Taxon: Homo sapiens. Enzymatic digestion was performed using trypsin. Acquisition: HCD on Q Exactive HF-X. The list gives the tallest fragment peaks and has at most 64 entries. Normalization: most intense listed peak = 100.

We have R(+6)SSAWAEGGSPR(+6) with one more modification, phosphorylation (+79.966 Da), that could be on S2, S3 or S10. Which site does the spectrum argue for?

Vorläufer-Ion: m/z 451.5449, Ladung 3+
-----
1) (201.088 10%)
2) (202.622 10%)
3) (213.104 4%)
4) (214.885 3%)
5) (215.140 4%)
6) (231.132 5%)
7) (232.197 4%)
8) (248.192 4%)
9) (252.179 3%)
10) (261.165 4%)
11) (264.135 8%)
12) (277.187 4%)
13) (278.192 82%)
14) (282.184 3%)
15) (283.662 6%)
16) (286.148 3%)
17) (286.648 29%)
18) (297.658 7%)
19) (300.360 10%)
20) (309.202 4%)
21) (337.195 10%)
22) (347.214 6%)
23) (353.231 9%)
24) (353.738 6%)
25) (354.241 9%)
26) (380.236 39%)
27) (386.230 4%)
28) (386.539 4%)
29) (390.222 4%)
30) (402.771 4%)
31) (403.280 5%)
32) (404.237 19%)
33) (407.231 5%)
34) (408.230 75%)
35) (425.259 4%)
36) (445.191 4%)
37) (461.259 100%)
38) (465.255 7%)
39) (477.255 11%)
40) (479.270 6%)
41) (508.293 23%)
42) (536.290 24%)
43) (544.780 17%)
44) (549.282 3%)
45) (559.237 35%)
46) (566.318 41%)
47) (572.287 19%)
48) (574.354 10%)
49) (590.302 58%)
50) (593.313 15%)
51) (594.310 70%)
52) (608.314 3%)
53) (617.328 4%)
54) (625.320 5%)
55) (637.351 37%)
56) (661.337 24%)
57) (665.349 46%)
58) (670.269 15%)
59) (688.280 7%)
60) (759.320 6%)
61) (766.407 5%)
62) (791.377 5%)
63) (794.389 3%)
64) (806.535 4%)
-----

The answer is S10, corresponding to R(+6)SSAWAEGGS(ph)PR(+6). Putting the modification on S10 matches b4 at 408.230, b5 at 594.310 and b6 at 665.349; putting it on S3 does not. The fragment evidence, b4 at 408.230, b5 at 594.310 and b6 at 665.349, agrees with S10 but not with S2.

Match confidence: 99%
Matched peaks: internal AE = 201.088, y4-H3PO4²⁺ = 202.622, y5-H3PO4²⁺ = 231.132, y2-NH3 = 261.165, y2 = 278.192, b5²⁺ = 297.658, a3 = 309.202, b3 = 337.195, y3-H3PO4 = 347.214, a4 = 380.236, b4-H2O = 390.222, y4-H3PO4 = 404.237, b4 = 408.230, y3 = 445.191, y5-H3PO4 = 461.259, y5 = 559.237, a5 = 566.318, y6-H3PO4 = 590.302, b5 = 594.310, a6 = 637.351, y7-H3PO4 = 661.337, b6 = 665.349, y6-H2O = 670.269, y6 = 688.280, y7 = 759.320, b7 = 794.389